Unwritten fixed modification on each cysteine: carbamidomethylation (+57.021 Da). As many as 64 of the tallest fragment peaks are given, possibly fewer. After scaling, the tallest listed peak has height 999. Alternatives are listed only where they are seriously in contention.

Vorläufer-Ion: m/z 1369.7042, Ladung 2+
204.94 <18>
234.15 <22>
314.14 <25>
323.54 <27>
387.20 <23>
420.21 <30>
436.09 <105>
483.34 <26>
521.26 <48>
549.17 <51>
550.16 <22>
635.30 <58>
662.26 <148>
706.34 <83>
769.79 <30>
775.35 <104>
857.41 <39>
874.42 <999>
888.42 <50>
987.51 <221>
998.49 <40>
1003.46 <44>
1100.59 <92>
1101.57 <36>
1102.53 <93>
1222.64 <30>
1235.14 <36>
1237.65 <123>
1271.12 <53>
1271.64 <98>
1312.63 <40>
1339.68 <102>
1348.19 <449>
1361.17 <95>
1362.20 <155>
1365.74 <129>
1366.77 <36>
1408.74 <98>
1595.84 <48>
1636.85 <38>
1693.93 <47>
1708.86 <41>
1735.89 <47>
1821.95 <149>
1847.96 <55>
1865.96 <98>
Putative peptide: LICCDILDVLDK[Carbamyl]HLIPAANTGESK (confidence 0.99)
Monoisotopic mass: 2737.3779 Da
Mass error: +5.8 ppm
Annotation:
y2+	234.15
b3+	387.20
y4+	420.21
CCD internal	436.09
y5+	521.26
y6+	635.30
b5+	662.26
y7+	706.34
b6+	775.35
y9-NH3+	857.41
y9+	874.42
b7+	888.42
y10+	987.51
b8+	1003.46
y11+	1100.59
b9+	1102.53
y12+	1237.65
b11-H2O+	1312.63
p-NH3++	1361.17
y13+	1408.74
y15+	1636.85
b15-NH3+	1847.96

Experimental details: The sample is from Homo sapiens. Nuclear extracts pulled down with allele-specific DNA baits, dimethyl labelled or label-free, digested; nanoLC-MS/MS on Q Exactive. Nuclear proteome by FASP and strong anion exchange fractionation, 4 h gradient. Conditions of this sample: strain: LoVo. Proteins were cut into peptides with trypsin. Tandem mass spectra were obtained by HCD.